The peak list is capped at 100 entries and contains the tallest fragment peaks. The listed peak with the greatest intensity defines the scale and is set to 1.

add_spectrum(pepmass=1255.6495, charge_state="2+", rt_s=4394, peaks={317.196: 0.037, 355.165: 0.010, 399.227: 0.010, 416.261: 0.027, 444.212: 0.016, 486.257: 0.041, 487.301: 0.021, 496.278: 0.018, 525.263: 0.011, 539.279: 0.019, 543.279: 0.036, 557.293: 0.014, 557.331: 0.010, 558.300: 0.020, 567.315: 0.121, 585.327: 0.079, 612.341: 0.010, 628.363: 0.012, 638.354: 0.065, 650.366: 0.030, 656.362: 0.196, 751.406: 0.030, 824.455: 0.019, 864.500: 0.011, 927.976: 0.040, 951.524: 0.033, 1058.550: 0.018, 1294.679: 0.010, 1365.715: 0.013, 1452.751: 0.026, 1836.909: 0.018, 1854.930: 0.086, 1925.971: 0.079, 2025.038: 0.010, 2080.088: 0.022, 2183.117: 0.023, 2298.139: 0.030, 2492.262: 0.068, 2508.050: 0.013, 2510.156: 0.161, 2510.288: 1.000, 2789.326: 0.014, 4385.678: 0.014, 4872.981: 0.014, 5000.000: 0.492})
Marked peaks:
317.196 y_3+ +AAR
416.261 y_4+ +V
487.301 y_5+ +A
650.366 y_6+ +Y
751.406 y_7+ +T
864.500 y_8+ +L
951.524 y_9+ +S
1294.679 y_12+ +NTQ
1365.715 y_13+ +A
1452.751 y_14+ +S
1854.930 y_18+
927.976 y_18++
1925.971 y_19+ +A
2025.038 y_20+ +V
2183.117 y_22+ +AS
2298.139 y_23+ +D
399.227 b_4+
486.257 b_5+ +S
585.327 b_6+ +V
656.362 b_7+ +A
824.455 b_9+ +PA
1058.550 b_11+ +SF
1836.909 y_18-H2O+
567.315 b_6-H2O+
638.354 b_7-H2O+
557.331 a_6+
2510.288 p+
Possible identities:
#1 IVDASVAPASFSANTQSLTYAVAAR (confidence 0.99)
Formula: C110H176N30O37
Calculated monoisotopic mass: 2509.2813 Da
Explained intensity: 68%
Cleavages seen: 17 of 24
Protein: Uncharacterized protein (BJG266_LOCUS8289, A0A814ZJV9)
Location: 362-386
Measured neutral mass: 2509.284 Da

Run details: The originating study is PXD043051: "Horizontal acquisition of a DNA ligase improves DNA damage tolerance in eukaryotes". Sample origin: Adineta vaga. Recorded for this sample: material: whole animal soluble protein extract. Proteins were digested with trypsin. The instrument used was timsTOF Pro.